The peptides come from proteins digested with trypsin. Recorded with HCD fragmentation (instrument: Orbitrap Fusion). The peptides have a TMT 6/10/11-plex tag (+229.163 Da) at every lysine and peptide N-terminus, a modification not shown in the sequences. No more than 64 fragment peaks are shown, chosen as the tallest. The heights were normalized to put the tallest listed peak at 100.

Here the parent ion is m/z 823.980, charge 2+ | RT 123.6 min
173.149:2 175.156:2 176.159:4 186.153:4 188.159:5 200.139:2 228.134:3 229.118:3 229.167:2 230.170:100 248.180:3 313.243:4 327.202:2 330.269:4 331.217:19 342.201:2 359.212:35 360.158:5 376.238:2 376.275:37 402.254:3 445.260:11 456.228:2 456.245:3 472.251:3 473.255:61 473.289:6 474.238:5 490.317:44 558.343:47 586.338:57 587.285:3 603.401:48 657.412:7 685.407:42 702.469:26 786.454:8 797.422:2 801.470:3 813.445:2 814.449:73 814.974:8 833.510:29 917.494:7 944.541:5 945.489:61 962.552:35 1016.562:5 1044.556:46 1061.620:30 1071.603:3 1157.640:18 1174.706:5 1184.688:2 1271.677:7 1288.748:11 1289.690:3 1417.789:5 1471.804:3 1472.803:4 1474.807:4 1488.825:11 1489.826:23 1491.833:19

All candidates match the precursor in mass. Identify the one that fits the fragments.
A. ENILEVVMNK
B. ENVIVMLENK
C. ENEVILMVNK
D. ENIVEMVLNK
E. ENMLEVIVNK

Option D: ENIVEMVLNK. Counting the matched b and y ions gives 10 for A, 10 for B, 10 for C, 18 for D and 10 for E.

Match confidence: 99%
Peak labels: 200.139 is internal NI-CO | 228.134 is internal NI | 229.118 is internal VE | 230.170 is tag ion | 327.202 is internal NIV | 331.217 is a1 | 342.201 is internal IVE | 359.212 is b1 | 360.158 is internal VEM | 376.275 is y1 | 445.260 is a2 | 456.228 is b2-NH3 | 456.245 is internal NIVE | 473.255 is b2 | 473.289 is y2-NH3 | 490.317 is y2 | 558.343 is a3 | 586.338 is b3 | 603.401 is y3 | 657.412 is a4 | 685.407 is b4 | 702.469 is y4 | 786.454 is a5 | 797.422 is b5-NH3 | 814.449 is b5 | 814.974 is parent-H2O++ | 833.510 is y5 | 917.494 is a6 | 944.541 is y6-H2O | 945.489 is b6 | 962.552 is y6 | 1016.562 is a7 | 1044.556 is b7 | 1061.620 is y7 | 1157.640 is b8 | 1174.706 is y8 | 1271.677 is b9 | 1288.748 is y9